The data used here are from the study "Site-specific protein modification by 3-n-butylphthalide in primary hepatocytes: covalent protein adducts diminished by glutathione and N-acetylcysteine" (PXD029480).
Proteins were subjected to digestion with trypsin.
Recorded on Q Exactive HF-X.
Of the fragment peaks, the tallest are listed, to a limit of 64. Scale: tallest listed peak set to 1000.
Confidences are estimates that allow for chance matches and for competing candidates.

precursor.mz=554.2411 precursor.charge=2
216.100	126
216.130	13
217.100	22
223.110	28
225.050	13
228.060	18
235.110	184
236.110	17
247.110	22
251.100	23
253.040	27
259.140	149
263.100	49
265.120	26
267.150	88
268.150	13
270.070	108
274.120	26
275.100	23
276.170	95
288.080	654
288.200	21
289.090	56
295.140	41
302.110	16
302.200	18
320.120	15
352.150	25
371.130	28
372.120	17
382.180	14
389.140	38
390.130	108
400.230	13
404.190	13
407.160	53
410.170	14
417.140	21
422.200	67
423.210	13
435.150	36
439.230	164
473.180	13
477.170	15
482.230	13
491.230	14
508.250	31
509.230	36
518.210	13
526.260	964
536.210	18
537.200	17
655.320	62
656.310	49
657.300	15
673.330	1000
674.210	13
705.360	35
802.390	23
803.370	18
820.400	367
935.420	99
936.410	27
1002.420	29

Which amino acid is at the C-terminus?
Arginine, i.e. R.

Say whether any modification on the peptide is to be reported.
No, none.

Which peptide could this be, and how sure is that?
DGDFFSYTR (99%)

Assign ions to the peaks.
276.170	y2
439.230	y3
526.260	y4
673.330	y5
820.400	y6
935.420	y7
288.080	b3
435.150	b4
259.140	y2-NH3
422.200	y3-NH3
508.250	y4-H2O
509.230	y4-NH3
655.320	y5-H2O
656.310	y5-NH3
802.390	y6-H2O
803.370	y6-NH3
270.070	b3-H2O
417.140	b4-H2O
251.100	int(SY)
263.100	int(DF)
265.120	int(YT)
352.150	int(SYT)
410.170	int(DFF)

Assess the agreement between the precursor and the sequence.
The expected m/z is 554.2407, making the error +0.7 ppm.

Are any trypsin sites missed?
No missed cleavages.